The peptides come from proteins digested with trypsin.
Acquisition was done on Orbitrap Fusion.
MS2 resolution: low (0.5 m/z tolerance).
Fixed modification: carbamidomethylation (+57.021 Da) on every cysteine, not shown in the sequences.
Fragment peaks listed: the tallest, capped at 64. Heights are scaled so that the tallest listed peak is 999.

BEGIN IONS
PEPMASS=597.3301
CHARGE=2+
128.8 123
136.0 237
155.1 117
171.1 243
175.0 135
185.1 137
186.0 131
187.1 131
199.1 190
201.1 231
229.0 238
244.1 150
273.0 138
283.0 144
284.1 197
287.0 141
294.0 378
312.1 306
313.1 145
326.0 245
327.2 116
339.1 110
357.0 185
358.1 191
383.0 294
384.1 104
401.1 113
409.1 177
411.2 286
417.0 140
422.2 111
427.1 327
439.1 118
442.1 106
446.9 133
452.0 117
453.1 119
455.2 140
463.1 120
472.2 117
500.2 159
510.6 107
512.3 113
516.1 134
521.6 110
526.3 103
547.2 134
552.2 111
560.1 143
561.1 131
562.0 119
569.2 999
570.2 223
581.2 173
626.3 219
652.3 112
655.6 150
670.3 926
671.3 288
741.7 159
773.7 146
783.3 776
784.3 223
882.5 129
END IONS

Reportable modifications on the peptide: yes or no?
No, there is none to report.

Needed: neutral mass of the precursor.
It is 1192.646 Da, since (m/z − 1.00728) × 2 gives that value.

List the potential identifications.
KIVNSQDYVK
Confidence in the match: 0.90
Also possible: -

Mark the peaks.
409.1 is y3 | 652.3 is y5 | 427.1 is y7++ | 455.2 is b4 | 670.3 is b6 | 136.0 is imm(Y) | 671.3 is b6 isotope

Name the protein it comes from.
Serine/threonine protein kinase (Tery_1814, Q114K3), residues 463 to 472.

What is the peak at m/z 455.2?
mz=455.2; ion=b4; description=the first 4 residues (KIVN), charge 1+

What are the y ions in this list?
y3, y5 and y7.

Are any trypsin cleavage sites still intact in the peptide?
1 (after K1).